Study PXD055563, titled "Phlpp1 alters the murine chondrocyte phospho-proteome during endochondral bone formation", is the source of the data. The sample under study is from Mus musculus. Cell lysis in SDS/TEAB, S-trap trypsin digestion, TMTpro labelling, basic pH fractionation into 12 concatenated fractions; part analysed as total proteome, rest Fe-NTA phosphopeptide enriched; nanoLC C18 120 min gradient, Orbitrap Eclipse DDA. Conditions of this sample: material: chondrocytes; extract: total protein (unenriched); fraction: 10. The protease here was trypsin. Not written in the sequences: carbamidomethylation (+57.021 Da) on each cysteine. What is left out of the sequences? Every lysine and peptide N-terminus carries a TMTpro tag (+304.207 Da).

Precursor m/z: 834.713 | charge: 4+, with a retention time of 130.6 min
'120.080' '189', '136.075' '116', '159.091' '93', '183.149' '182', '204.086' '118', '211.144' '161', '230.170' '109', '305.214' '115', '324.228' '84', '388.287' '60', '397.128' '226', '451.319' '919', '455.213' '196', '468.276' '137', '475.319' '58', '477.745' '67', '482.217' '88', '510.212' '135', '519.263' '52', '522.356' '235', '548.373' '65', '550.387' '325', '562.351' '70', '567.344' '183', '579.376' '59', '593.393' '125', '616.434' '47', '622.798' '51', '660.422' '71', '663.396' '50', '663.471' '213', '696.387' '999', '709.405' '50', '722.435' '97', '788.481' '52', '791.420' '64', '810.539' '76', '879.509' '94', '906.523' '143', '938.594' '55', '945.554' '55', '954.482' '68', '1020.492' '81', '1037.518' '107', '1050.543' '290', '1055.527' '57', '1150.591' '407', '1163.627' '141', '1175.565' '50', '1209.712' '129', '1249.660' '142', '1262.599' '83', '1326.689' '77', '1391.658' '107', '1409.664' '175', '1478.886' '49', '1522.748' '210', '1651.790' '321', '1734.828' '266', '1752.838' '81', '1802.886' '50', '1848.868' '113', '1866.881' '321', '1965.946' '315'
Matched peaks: immonium F at 120.080, whole tag at 305.214, internal-PLL at 324.228, y(1) at 451.319, b(2) at 475.319, y(2) at 522.356, y(3) at 593.393, b(9)-H2O²⁺ at 622.798, y(4) at 722.435, b(8) at 1175.565, b(9) at 1262.599, b(10)-H2O at 1391.658, b(10) at 1409.664, b(11) at 1522.748, b(12) at 1651.790, b(13)-H2O at 1734.828, b(13) at 1752.838, b(14)-CH4SO at 1802.886, b(14)-H2O at 1848.868, b(14) at 1866.881, b(15) at 1965.946
Top candidate: AVM[Oxidation]DHVSDSFLETNVPLLVLIEAAK
Estimated confidence: 99%
Modified residues: oxidation on M3
Molecular formula: C138[13C]14H249N31[15N]4O45S
Theoretical neutral mass: 3334.8344 Da
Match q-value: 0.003
Source protein: Catenin alpha-1 (Ctnna1, P26231)
Position in protein: 385-409
Species: Mus musculus
Measured neutral mass: 3334.823 Da